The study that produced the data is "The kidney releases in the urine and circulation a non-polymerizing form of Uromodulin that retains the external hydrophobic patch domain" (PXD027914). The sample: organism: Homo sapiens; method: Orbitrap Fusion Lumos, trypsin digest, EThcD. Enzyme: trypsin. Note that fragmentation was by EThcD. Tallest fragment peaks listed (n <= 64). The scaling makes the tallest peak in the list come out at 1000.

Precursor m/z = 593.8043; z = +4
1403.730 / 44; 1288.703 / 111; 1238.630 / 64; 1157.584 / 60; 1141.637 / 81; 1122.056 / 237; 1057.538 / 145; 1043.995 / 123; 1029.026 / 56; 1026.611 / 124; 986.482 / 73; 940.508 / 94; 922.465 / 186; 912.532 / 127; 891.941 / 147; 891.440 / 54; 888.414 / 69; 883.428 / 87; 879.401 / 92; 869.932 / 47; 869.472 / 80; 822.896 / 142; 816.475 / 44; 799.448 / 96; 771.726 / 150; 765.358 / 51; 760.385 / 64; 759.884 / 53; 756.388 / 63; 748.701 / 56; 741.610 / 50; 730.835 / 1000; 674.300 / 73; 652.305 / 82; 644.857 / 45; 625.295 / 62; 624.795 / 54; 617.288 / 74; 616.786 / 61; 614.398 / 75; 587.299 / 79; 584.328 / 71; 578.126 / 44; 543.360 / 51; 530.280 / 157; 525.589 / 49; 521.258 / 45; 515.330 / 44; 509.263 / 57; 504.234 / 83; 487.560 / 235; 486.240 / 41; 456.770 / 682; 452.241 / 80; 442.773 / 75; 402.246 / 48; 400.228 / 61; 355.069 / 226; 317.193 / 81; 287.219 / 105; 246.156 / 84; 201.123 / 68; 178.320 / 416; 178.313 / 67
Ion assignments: y9 = 986.482 | y11^2+ +FD = 624.795 | y13^2+ +PD = 730.835 | y13^3+ = 487.560 | y15^2+ +AL = 822.896 | y16^2+ +M = 888.414 | z5 = 530.280 | z11^2+ = 616.786 | z12^2+ +D = 674.300 | z19^2+ = 1043.995 | b7 = 799.448 | b7^2+ = 400.228 | b8 +L = 912.532 | b8^2+ = 456.770 | c2 +LR = 287.219 | c3 +D = 402.246 | c4 +L = 515.330 | c5 +V = 614.398 | c7 +MA = 816.475 | c9 +LP = 1026.611 | c10 +D = 1141.637 | c11 +F = 1288.703 | c11^2+ = 644.857 | c12 +D = 1403.730 | c13^2+ +D = 759.884 | c16^2+ +IPD = 922.465 | c18^2+ +RG = 1029.026 | c19^2+ +G = 1057.538 | c20^2+ +E = 1122.056 | z11^2+ 13C = 617.288 | y11^2+ 13C = 625.295 | c13^2+ 13C = 760.385
Matches:
  LRDLVMALPDFDDIPDRGGEK, 0.99
Modifications: none | Molecular formula: C103H166N28O34S | Calculated mass: 2371.1842 Da | Precursor mass error: +1.6 ppm | Order taken from the database: L1-R2, I14-D16, R17-G18